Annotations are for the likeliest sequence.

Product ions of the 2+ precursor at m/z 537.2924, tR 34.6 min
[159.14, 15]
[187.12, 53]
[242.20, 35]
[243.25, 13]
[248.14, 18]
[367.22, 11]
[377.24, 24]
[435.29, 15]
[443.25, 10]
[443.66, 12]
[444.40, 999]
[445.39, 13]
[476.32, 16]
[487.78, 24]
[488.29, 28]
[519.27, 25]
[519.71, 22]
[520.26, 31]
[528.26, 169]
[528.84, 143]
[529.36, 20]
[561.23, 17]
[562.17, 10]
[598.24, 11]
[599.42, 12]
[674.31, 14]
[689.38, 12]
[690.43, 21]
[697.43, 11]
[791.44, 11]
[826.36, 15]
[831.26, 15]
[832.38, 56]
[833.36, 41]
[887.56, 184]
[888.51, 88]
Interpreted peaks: 248.14 -> y2 +TK, 377.24 -> y3 +E, 476.32 -> y4 +V, 887.56 -> y8, 444.40 -> y8++, 487.78 -> y9++ +S, 187.12 -> b2 +VS, 697.43 -> b7, 528.26 -> precursor-H2O++, 888.51 -> y8 iso1
Interpretation: VSPTNVVETK [firm]
PTMs: none
Formula: C46H80N12O17
Calculated monoisotopic mass: 1072.5764 Da
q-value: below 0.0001
Protein: (S)-ureidoglycine aminohydrolase cupin domain-containing protein (AB1Y20_003278, A0AB34JED3)
Position in protein: 5-14
Taxon: Prymnesium parvum
Stretches of unproven order: P3-V6, T9-K10

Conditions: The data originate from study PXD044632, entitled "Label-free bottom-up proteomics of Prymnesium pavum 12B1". The origin of the sample is Prymnesium parvum. Digestion: trypsin. MS/MS on Orbitrap Fusion, fragmentation by CID. MS2 resolution: low (0.5 m/z tolerance).